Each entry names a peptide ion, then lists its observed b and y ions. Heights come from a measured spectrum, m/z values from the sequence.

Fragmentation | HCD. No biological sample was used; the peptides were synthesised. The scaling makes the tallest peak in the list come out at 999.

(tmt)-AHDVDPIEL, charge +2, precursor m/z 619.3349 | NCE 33
[132.102,30] = y_1+
[261.145,40] = y_2+
[301.207,20] = b_1+
[326.684,30] = b_4++
[384.198,999] = b_5++
[432.724,689] = b_6++
[438.266,40] = b_2+
[471.281,70] = y_4+
[489.266,90] = b_7++
[553.293,140] = b_3+
[553.788,70] = b_8++
[652.362,120] = b_4+
[767.389,659] = b_5+
[864.441,50] = b_6+
[977.525,70] = b_7+

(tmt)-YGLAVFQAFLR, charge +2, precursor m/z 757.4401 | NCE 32
[175.119,779] = y_1+
[288.203,70] = y_2+
[393.234,649] = b_1+
[435.271,80] = y_3+
[440.756,260] = y_7++
[450.255,340] = b_2+
[506.309,110] = y_4+
[563.339,500] = b_3+
[634.367,669] = y_5+
[733.445,999] = b_5+
[781.436,340] = y_6+
[880.513,599] = b_6+
[951.541,509] = y_8+
[1008.572,280] = b_7+
[1064.625,170] = y_9+
[1079.609,410] = b_8+
[1121.647,859] = y_10+
[1226.677,270] = b_9+
[1339.761,220] = b_10+

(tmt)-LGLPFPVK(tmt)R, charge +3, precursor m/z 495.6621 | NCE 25
[175.119,609] = y_1+
[266.692,50] = y_2++
[343.254,210] = b_1+
[364.753,270] = y_4++
[400.276,100] = b_2+
[486.813,290] = y_6++
[513.360,999] = b_3+
[543.355,70] = y_7++
[571.866,539] = y_8++
[655.934,899] = b_8++
[728.498,160] = y_4+
[757.481,500] = b_5+
[972.619,80] = y_6+

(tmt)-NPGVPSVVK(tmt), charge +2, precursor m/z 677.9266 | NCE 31
[344.213,769] = b_1+
[376.276,200] = y_1+
[379.752,50] = y_5++
[441.266,20] = b_2+
[475.344,110] = y_2+
[498.287,130] = b_3+
[506.324,90] = y_8++
[574.413,30] = y_3+
[597.356,719] = b_4+
[661.445,40] = y_4+
[758.497,999] = y_5+
[781.441,30] = b_6+
[857.566,40] = y_6+
[880.509,50] = b_7+
[914.587,50] = y_7+
[979.577,80] = b_8+
[1011.640,699] = y_8+

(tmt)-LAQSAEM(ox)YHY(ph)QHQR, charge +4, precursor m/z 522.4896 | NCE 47
[175.119,519] = y_1+
[303.178,180] = y_2+
[343.254,999] = b_1+
[414.291,989] = b_2+
[440.236,190] = y_3+
[474.695,200] = y_6++
[542.350,290] = b_3+
[556.227,80] = y_7++
[568.295,180] = y_4+
[629.382,150] = b_4+
[811.325,320] = y_5+
[948.384,130] = y_6+

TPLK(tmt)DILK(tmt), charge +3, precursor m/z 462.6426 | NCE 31
[199.108,90] = b_2+
[245.184,20] = y_2++
[312.192,50] = b_3+
[335.228,120] = b_4++
[376.276,509] = y_1+
[392.742,290] = b_5++
[449.284,70] = b_6++
[489.360,999] = y_2+
[537.868,420] = y_5++
[594.410,290] = y_6++
[602.444,150] = y_3+
[642.936,60] = y_7++
[717.471,230] = y_4+
[784.477,50] = b_5+

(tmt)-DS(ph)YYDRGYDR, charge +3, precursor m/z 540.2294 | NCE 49
[175.119,999] = y_1+
[290.146,110] = y_2+
[333.670,220] = y_5++
[345.197,350] = b_1+
[391.183,20] = y_6++
[453.209,80] = y_3+
[472.715,40] = y_7++
[510.231,400] = y_4+
[554.246,10] = y_8++